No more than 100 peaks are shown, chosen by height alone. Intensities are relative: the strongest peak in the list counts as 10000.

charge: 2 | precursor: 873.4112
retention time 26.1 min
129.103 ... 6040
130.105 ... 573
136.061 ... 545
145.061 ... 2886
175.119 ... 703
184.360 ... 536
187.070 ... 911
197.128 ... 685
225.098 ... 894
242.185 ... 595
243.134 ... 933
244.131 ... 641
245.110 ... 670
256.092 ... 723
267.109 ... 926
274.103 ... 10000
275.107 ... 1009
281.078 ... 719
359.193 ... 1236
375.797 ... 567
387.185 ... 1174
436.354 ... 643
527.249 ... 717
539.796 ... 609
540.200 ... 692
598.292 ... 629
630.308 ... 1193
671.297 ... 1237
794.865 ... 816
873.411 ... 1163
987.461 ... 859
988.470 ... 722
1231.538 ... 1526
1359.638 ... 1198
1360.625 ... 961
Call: SGEIKDESTKGSHEEL, probability 0.99
Molecular formula: C71H116N20O31 | Error: -2.1 ppm | Intensity explained: 66% | Backbone bonds with an ion: 8 of 15 | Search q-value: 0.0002 | Order not shown by the fragments: S1-G2, S8-K10, G11-S12, H13-L16
Ion assignments:
m/z 145.06: b2
m/z 187.07: int(GE)
m/z 225.10: int(SH)
m/z 242.19: int(IK)
m/z 243.13: y2-H2O
m/z 244.13: int(KD)
m/z 256.09: b3-H2O
m/z 267.11: int(HE)
m/z 274.10: b3
m/z 275.11: b3 iso1
m/z 359.19: a4
m/z 387.19: b4
m/z 527.25: y4
m/z 630.31: b6
m/z 671.30: y6
m/z 873.41: parent++
m/z 987.46: y9
m/z 988.47: y9 iso1
m/z 1231.54: y11
m/z 1359.64: y12

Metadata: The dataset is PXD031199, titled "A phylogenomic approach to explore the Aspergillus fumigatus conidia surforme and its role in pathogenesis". Conditions of this sample: material: conidial surface peptides (trypsin shaving); medium: potato dextrose agar. Enzyme: trypsin. Tandem mass spectra were obtained on Q Exactive HF.